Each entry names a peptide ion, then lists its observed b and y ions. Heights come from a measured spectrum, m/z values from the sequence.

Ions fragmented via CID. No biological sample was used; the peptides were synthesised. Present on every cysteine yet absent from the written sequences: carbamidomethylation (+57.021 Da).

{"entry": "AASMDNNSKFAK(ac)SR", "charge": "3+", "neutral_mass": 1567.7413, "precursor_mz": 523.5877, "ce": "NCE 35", "x": [230.114, 262.151, 325.685, 389.732, 432.257, 433.248, 476.181, 503.294, 547.291, 569.253, 604.805, 650.362, 670.325, 704.267, 713.841, 749.359], "relInt": [2, 1, 2, 1, 3, 2, 24, 25, 4, 1, 15, 3, 17, 2, 100, 3], "assignment": ["b3", "y2", "y5(2+)", "y6(2+)", "y3", "y7(2+)", "b5", "y4", "y9(2+)", "b11(2+)", "y10(2+)", "y5", "y11(2+)", "b7", "y12(2+)", "y13(2+)"]}

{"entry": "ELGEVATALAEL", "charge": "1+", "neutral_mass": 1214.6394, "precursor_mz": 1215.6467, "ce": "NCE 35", "x": [599.304, 617.350, 688.388, 700.351, 771.388, 787.456, 884.472, 916.499, 955.509, 973.520, 1084.552, 1086.604], "relInt": [7, 5, 3, 6, 29, 4, 55, 2, 70, 3, 100, 5], "assignment": ["b6", "y6", "y7", "b7", "b8", "y8", "b9", "y9", "b10", "y10", "b11", "y11"]}

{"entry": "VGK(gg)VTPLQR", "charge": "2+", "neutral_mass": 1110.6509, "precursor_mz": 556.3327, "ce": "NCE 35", "x": [175.119, 300.179, 303.178, 399.235, 416.262, 469.277, 478.288, 498.303, 506.799, 513.314, 599.351, 614.362, 696.404, 713.430, 809.488, 937.547], "relInt": [5, 2, 6, 70, 3, 3, 72, 76, 37, 93, 49, 100, 3, 83, 5, 10], "assignment": ["y1", "b5(2+)", "y2", "b3", "y3", "b8(2+)", "y7(2+)", "b4", "y8(2+)", "y4", "b5", "y5", "b6", "y6", "b7", "b8"]}

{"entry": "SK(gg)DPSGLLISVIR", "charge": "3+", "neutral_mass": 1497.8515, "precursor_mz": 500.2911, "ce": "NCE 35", "x": [175.119, 271.632, 288.203, 294.197, 315.148, 330.177, 343.659, 350.739, 387.271, 400.201, 407.281, 435.792, 445.204, 456.743, 474.303, 479.308, 513.285, 527.835, 542.257, 556.801, 585.348, 587.388, 606.335, 629.289, 662.877, 686.310, 700.472, 706.417, 799.394, 912.479], "relInt": [4, 2, 16, 13, 2, 6, 2, 11, 27, 25, 2, 3, 6, 100, 66, 7, 39, 1, 3, 42, 5, 64, 14, 5, 12, 5, 12, 1, 20, 12], "assignment": ["y1", "b4(2+)", "y2", "y5(2+)", "b5(2+)", "b2", "b6(2+)", "y6(2+)", "y3", "b7(2+)", "y7(2+)", "y8(2+)", "b3", "b8(2+)", "y4", "y9(2+)", "b9(2+)", "y10(2+)", "b4", "b10(2+)", "y11(2+)", "y5", "b11(2+)", "b5", "b12(2+)", "b6", "y6", "y12(2+)", "b7", "b8"]}